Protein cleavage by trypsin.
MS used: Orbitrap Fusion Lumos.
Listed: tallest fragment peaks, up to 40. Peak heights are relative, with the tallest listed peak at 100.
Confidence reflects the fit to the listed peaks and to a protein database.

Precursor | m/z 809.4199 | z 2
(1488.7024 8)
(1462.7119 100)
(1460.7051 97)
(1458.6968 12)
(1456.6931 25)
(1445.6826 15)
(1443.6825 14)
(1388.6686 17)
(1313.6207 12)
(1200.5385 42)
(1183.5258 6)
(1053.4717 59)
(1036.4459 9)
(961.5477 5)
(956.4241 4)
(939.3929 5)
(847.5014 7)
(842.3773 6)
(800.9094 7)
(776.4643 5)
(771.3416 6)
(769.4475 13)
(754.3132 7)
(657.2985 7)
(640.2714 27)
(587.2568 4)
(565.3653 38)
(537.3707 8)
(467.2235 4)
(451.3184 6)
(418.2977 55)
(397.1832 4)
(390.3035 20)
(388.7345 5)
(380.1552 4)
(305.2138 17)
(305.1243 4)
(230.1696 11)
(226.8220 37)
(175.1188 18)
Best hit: (tmtpro)-LFPNANW(kyn)YER (fairly high)
Modifications: a TMTpro tag on the N-terminus and oxidation to kynurenine on W7; Share of listed intensity explained: 50%; Bonds covered: 8 of 9; Neutral mass: 1616.825 Da; Order not fixed by the main ion series: Y8-E9
Annotated peaks:
| m/z | ion |
|---|---|
| 1053.4717 | y(8) |
| 418.2977 | b(1) |
| 1200.5385 | y(9) |
| 565.3653 | b(2) |
| 640.2714 | y(4)-17 |
| 390.3035 | a(1) |
| 175.1188 | y(1) |
| 305.2138 | whole tag |
| 1036.4459 | y(8)-17 |
| 537.3707 | a(2) |
| 800.9094 | prec-17(2+) |
| 657.2985 | y(4) |
| 754.3132 | y(5)-17 |
| 847.5014 | b(5) |
| 771.3416 | y(5) |
| 1183.5258 | y(9)-17 |
| 842.3773 | y(6) |
| 961.5477 | b(6) |
| 776.4643 | b(4) |
| 939.3929 | y(7)-17 |
| 397.1832 | internal PNAN |
| 305.1243 | internal NW(kyn) |
| 587.2568 | internal PNANW(kyn) |
| 467.2235 | y(3) |
| 956.4241 | y(7) |